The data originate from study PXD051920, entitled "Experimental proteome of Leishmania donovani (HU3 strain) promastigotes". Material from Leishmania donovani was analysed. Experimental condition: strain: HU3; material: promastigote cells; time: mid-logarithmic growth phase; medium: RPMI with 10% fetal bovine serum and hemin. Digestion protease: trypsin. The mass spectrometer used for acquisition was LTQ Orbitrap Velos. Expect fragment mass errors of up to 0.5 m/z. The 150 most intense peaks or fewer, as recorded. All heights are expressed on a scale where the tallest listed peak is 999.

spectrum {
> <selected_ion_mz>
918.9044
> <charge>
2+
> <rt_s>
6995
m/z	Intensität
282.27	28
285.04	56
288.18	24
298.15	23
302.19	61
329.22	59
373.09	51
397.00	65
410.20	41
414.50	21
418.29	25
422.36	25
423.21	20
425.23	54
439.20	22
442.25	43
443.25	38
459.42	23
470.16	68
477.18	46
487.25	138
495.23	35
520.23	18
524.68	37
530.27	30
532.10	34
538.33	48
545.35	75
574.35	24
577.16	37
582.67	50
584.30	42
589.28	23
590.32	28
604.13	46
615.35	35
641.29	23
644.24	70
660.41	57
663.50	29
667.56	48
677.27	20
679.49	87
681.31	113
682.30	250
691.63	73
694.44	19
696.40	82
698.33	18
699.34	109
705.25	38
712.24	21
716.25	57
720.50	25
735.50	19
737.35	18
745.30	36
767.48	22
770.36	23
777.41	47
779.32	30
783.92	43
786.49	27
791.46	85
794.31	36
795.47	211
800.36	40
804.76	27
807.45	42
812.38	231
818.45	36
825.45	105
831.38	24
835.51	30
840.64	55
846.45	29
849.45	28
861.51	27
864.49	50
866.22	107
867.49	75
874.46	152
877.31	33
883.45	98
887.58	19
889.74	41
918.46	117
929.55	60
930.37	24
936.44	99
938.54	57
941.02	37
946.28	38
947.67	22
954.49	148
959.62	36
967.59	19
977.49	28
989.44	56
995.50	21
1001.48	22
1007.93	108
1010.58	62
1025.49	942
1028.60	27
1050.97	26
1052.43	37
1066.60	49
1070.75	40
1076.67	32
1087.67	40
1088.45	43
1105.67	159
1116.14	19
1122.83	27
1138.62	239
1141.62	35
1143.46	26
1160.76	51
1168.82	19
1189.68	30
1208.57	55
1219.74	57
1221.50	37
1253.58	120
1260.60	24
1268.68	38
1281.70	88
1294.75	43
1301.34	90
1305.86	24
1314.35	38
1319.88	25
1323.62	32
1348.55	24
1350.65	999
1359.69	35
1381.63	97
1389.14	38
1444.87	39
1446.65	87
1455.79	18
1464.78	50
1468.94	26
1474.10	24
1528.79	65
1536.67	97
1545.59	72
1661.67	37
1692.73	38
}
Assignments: y11 at 1350.65 | y8 at 1025.49 | b6-NH3 at 682.30 | y9 at 1138.62 | b7 at 812.38 | b7-NH3 at 795.47 | y7 at 954.49 | b4 at 487.25 | y10 at 1253.58 | b6-H2O at 681.31 | b6 at 699.34 | y6 at 825.45 | y7-H2O at 936.44 | b8 at 883.45 | y12-H2O at 1446.65 | y5 at 696.40 | b4-NH3 at 470.16 | b2 at 302.19 | y12 at 1464.78 | b5 at 584.30 | b7-H2O at 794.31 | b10 at 1141.62 | y3 at 422.36 | b9-NH3 at 995.50
Ranked matches:
1. WDANPDIAEEC[+57.0215]NFQK | 99%
PTMs: carbamidomethylation on C11 | Monoisotopic mass: 1835.7785 Da | Error: +8.6 ppm | Bonds covered: 10 of 14 | Observed mass: 1835.794 Da | Order not fixed by the main ion series: W1-D2, C11-N12, F13-K15